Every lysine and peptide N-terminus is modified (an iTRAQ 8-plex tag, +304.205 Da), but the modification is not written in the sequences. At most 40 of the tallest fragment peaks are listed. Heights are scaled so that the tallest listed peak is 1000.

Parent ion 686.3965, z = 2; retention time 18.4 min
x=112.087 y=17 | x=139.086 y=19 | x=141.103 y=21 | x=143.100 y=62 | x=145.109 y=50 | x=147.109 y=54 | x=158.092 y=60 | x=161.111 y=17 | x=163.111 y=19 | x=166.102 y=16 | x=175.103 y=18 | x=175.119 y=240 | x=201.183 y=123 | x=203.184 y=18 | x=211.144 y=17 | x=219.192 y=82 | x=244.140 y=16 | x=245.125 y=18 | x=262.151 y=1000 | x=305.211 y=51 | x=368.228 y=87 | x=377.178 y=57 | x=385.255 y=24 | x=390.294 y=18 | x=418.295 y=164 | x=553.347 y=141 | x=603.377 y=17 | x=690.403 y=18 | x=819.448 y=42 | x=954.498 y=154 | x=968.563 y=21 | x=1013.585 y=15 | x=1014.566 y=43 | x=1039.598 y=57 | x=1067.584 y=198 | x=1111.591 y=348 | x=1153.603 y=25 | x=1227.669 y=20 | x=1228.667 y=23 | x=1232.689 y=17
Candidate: LGQSEPAPLR
Est. probability: 0.99
Chemical formula: C53[13C]7H102N17[15N]O18
Precursor mass error: -2.9 ppm
Protein: Transketolase (A0A3Q1FBG6)
Location: 187-196
Taxon: Acanthochromis polyacanthus
Neutral mass: 1370.778 Da
Peak assignments:
* 175.119 = y_1
* 418.295 = b_1
* 954.498 = y_9
* 553.347 = y_5
* 368.228 = y_3-NH3
* 158.092 = y_1-NH3
* 305.211 = whole tag
* 819.448 = b_5
* 385.255 = y_3
* 690.403 = b_4
* 603.377 = b_3
* 112.087 = imm R-NH3

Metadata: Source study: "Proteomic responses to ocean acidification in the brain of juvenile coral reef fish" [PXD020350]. The biological source of the sample is Acanthochromis polyacanthus. Proteins were digested with trypsin. The instrument in this experiment was Q Exactive HF.